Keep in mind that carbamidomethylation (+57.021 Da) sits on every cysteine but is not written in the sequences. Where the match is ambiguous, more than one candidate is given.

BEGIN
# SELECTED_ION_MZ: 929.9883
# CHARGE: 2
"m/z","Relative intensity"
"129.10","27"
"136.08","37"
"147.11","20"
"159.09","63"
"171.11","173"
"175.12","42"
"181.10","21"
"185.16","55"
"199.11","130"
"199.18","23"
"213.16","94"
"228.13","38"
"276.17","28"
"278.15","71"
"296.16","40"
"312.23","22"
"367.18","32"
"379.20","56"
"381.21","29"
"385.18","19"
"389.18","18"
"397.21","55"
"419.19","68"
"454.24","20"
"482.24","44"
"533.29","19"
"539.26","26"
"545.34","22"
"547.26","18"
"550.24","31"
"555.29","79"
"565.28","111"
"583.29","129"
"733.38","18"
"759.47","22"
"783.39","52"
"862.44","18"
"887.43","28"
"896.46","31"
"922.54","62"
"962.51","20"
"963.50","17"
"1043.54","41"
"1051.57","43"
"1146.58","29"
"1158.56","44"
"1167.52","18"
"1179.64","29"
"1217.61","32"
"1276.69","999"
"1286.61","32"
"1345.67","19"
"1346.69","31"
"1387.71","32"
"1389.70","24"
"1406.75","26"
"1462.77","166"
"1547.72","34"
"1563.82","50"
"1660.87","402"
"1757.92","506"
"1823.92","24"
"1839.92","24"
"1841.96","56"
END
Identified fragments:
* 136.08 = imm(Y)
* 159.09 = imm(W)
* 171.11 = a2
* 175.12 = y1
* 181.10 = b2-H2O
* 185.16 = internal VL-CO
* 199.11 = b2
* 213.16 = internal VL
* 278.15 = b3-H2O
* 296.16 = b3
* 379.20 = b4-H2O
* 397.21 = b4
* 482.24 = internal PPTW
* 545.34 = y5
* 555.29 = a5
* 565.28 = b5-H2O
* 583.29 = b5
* 759.47 = y7
* 922.54 = y8
* 1051.57 = y9
* 1179.64 = y10
* 1276.69 = y11
* 1462.77 = y12
* 1563.82 = y13
* 1660.87 = y14
* 1757.92 = y15
Candidate: TPPTWPQEYTLTGVLR
Posterior probability: 99%
Elemental formula: C86H131N21O25; Calculated mass: 1857.9625 Da; Precursor mass error: -0.2 ppm; Share of listed intensity explained: 76%; Cleavages seen: 11 of 15; Taxon: Nematostella vectensis; Precursor neutral mass: 1857.962 Da

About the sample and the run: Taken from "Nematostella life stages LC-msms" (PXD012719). The sample derives from Nematostella vectensis. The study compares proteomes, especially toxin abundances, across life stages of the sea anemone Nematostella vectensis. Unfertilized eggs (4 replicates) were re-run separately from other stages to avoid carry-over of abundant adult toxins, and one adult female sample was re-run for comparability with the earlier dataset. Peptides were produced with trypsin as the protease. The instrument in this experiment was Q Exactive. Note that fragments of known charge are reported as if singly charged.